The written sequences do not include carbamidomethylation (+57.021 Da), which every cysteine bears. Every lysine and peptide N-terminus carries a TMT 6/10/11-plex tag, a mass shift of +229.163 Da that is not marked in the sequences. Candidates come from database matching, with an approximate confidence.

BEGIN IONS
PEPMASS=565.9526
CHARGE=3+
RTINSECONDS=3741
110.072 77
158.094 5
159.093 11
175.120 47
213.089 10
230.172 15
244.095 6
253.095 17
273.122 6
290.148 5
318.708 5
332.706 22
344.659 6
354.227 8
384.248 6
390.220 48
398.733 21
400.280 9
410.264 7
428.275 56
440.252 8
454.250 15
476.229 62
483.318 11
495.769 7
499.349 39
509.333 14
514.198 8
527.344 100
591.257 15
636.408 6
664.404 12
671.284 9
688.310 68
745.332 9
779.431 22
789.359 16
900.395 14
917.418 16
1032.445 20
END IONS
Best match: PTVHDQTPDWDR
Chance of being right: 99%
Modifications: only the fixed ones
Monoisotopic mass: 1694.8215 Da
Mass error: +8.5 ppm
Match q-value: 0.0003
Matched peaks:
175.120	y1
290.148	y2
476.229	y3
591.257	y4
688.310	y5
344.659	y5²⁺
789.359	y6
917.418	y7
1032.445	y8
428.275	b2
527.344	b3
664.404	b4
332.706	b4²⁺
779.431	b5
390.220	b5²⁺
454.250	b6²⁺
158.094	y1-NH3
273.122	y2-NH3
671.284	y5-NH3
900.395	y7-NH3
410.264	b2-H2O
509.333	b3-H2O
495.769	b7-H2O²⁺
400.280	a2
499.349	a3
636.408	a4
213.089	int(PD)
244.095	int(DQ)
253.095	int(HD)
514.198	int(PDWD)
110.072	H immonium
159.093	W immonium
230.172	whole tag

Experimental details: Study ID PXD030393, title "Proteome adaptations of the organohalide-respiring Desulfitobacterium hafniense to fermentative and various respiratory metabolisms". The sample analysed here came from Desulfitobacterium hafniense DCB-2. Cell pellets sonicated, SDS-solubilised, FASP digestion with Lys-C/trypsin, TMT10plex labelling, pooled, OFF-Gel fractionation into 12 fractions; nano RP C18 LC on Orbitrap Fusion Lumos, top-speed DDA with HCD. Sample details: strain: DCB-2; material: cells; extract: OFF-Gel peptide fraction; fraction: 02. The proteins had been digested by trypsin. Fragmentation by HCD; spectra measured on Orbitrap Fusion Lumos.